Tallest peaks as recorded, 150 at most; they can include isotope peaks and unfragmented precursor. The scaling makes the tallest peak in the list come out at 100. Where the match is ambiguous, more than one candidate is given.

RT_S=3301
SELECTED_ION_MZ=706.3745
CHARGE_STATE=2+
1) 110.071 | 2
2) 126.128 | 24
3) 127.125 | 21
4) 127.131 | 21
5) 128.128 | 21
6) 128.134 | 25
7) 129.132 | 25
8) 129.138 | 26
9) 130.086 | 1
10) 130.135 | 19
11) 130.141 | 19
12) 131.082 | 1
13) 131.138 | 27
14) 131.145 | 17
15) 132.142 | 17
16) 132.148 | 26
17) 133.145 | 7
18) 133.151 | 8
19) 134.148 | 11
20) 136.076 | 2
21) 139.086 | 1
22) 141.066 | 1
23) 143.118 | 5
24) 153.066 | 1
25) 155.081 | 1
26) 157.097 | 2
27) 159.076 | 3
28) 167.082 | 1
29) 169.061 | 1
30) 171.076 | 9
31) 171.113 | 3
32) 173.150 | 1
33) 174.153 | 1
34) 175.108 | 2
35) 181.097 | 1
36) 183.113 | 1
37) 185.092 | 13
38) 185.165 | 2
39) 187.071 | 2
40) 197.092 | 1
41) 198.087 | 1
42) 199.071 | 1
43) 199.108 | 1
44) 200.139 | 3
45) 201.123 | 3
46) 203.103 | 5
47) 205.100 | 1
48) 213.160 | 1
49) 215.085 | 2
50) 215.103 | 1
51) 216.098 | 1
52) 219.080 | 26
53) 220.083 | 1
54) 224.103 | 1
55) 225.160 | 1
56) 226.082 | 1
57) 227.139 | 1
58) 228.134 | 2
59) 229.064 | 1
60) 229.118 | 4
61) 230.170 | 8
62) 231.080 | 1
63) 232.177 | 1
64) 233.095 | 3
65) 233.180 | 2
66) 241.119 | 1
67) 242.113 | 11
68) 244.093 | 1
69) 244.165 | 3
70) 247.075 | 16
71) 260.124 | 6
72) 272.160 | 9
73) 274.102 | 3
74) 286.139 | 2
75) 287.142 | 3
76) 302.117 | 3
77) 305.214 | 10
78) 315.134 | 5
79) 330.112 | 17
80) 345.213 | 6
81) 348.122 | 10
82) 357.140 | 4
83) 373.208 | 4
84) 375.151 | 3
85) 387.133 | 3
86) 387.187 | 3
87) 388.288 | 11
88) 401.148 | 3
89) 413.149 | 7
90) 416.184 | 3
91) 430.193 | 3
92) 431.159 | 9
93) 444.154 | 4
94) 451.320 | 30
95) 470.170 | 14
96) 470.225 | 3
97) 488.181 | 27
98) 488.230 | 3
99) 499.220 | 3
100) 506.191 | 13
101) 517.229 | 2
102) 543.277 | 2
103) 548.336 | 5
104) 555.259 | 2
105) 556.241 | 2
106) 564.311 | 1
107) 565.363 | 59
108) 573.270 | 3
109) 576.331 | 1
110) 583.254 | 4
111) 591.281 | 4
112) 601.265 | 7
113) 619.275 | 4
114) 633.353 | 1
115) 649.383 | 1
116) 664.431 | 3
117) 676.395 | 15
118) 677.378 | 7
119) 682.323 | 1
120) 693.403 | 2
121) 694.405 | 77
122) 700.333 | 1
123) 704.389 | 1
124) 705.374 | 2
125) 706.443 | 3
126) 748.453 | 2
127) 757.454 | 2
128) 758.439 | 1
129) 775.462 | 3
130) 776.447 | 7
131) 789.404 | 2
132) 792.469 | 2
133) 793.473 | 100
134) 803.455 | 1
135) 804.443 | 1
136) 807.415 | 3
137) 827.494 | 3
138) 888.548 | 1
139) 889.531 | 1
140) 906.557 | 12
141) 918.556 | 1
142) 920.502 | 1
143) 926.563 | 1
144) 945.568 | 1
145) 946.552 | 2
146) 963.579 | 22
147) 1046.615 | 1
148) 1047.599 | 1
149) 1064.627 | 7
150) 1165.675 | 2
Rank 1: DMTTGIVENK(tmtpro), 99%
Formula: C53[13C]7H103N13[15N]2O21S
Theoretical neutral mass: 1410.7349 Da
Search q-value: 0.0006
From protein: Guanine nucleotide-binding protein G(z) subunit alpha (Gnaz, P19627)
Measured neutral mass: 1410.734 Da
Order not shown by the fragments: D1-M2
Fragment ions:
126.128 reporter ion
127.125 reporter ion
127.131 reporter ion
128.128 reporter ion
128.134 reporter ion
129.132 reporter ion
129.138 reporter ion
130.135 reporter ion
130.141 reporter ion
131.082 internal TG-28
131.138 reporter ion
131.145 reporter ion
132.142 reporter ion
132.148 reporter ion
133.145 reporter ion
133.151 reporter ion
134.148 reporter ion
141.066 internal TG-18
143.118 internal GI-28
159.076 internal TG
171.113 internal GI
175.108 internal TT-28
185.092 internal TT-18
185.165 internal IV-28
201.123 internal VE-28
203.103 internal TT
205.100 internal MT-28
213.160 internal IV
215.085 internal MT-18
216.098 internal EN-28
219.080 a2
220.083 a2+i
226.082 internal EN-18
229.064 b2-18
229.118 internal VE
233.095 internal MT
242.113 internal TTG-18
244.093 internal EN
247.075 b2
260.124 internal TTG
272.160 internal TGI
305.214 cleaved tag
330.112 b3-18
348.122 b3
373.208 internal TTGI
431.159 b4-18
451.320 y1
488.181 b5-18
506.191 b5
548.336 y2-17
565.363 y2
591.281 a6
601.265 b6-18
619.275 b6
676.395 y3-18
677.378 y3-17
694.405 y3
700.333 b7-18
775.462 y4-18
776.447 y4-17
793.473 y4
888.548 y5-18
889.531 y5-17
906.557 y5
945.568 y6-18
946.552 y6-17
963.579 y6
1046.615 y7-18
1047.599 y7-17
1064.627 y7
1165.675 y8

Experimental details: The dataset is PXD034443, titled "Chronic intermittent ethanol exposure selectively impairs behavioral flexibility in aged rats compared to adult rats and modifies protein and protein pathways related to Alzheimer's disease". The sample originates from Rattus norvegicus. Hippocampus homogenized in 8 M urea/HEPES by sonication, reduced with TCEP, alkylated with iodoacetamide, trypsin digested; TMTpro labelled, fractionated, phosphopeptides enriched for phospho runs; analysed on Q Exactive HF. Experimental condition: material: hippocampus; time: young adult (8 weeks old at start); tmt mix: ethanol gavage and water gavage rats; fraction: 12. Digest: trypsin. The data come from Q Exactive HF.